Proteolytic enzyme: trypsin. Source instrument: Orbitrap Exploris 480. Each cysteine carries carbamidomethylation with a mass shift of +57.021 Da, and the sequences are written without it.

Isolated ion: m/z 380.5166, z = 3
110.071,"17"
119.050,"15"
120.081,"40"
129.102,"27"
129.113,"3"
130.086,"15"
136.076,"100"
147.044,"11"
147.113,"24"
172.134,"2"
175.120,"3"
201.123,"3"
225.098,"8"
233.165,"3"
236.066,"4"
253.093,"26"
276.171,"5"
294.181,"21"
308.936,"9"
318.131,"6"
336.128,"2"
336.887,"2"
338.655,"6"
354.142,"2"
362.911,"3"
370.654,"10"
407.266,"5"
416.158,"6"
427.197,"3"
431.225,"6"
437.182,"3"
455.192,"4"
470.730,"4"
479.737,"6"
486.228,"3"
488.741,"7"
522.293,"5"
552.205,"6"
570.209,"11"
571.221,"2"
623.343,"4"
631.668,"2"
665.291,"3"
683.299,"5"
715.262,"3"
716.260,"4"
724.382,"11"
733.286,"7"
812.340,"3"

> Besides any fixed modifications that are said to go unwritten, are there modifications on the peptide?
Modifications to report: none.

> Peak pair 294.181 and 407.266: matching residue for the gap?
A residue mass of 113.084, that of leucine or isoleucine (L/I), matches the observed gap of 113.085.

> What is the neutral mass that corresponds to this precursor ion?
1138.528 Da, i.e. (m/z − 1.00728) × 3.

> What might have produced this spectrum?
YDHTTDIFK [high]

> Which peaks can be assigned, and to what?
136.076 imm. Y; 120.081 imm. F; 129.102 y1-H2O; 253.093 internal DH; 147.113 y1; 294.181 y2; 110.071 imm. H; 130.086 y1-NH3; 724.382 y6; 225.098 internal DH-CO; 488.741 y8²⁺; 733.286 b6; 318.131 internal TTD; 416.158 b3; 479.737 y8-H2O²⁺; 431.225 y7²⁺; 522.293 y4; 407.266 y3; 276.171 y2-H2O; 623.343 y5; 455.192 internal DHTT; 715.262 b6-H2O; 354.142 internal DHT

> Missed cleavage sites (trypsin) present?
It has none.

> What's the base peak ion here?
The peak at m/z 136.076 belongs to imm. Y, i.e. the immonium ion of tyrosine.

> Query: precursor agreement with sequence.
m/z (calc) = 380.5171; error = -1.3 ppm.

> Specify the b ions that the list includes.
b3 and b6.